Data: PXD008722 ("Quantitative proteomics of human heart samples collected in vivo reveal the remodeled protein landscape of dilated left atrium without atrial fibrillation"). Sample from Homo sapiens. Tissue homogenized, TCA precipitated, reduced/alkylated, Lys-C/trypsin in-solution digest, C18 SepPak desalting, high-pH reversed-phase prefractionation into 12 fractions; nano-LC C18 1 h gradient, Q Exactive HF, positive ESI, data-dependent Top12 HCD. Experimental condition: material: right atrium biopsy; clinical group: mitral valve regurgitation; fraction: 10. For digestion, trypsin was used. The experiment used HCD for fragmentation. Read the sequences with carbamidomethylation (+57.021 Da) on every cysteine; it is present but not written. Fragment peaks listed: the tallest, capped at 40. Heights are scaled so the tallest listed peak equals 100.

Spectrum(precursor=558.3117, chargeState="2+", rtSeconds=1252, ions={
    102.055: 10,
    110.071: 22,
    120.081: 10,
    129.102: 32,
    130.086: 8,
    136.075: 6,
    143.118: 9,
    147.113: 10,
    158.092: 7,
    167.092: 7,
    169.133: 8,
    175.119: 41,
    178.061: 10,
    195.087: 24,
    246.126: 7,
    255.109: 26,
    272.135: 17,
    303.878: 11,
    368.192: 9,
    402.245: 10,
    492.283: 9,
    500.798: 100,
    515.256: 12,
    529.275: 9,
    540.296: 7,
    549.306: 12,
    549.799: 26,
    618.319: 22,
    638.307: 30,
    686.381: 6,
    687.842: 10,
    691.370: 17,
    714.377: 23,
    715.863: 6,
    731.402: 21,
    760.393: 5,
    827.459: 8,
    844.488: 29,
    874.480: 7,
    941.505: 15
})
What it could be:
* DRIISEINR (confidence 99%)
Elemental formula: C46H82N16O16
Calculated mass: 1114.6095 Da
Precursor error: -0.6 ppm
Bond coverage: 7 of 8
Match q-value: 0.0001
Taxon: Homo sapiens
Neutral mass: 1114.609 Da
Residues whose order the peaks leave open: S5-E6
Marked peaks:
* 500.798 = y_8++
* 175.119 = y_1
* 844.488 = y_7
* 255.109 = b_2-NH3
* 549.799 = precursor-NH3++
* 714.377 = b_6
* 618.319 = y_5
* 731.402 = y_6
* 272.135 = b_2
* 941.505 = b_8
* 549.306 = precursor-H2O++
* 402.245 = y_3
* 102.055 = imm. E
* 368.192 = b_3-NH3
* 492.283 = y_8-NH3++
* 827.459 = b_7
* 158.092 = y_1-NH3
* 686.381 = a_6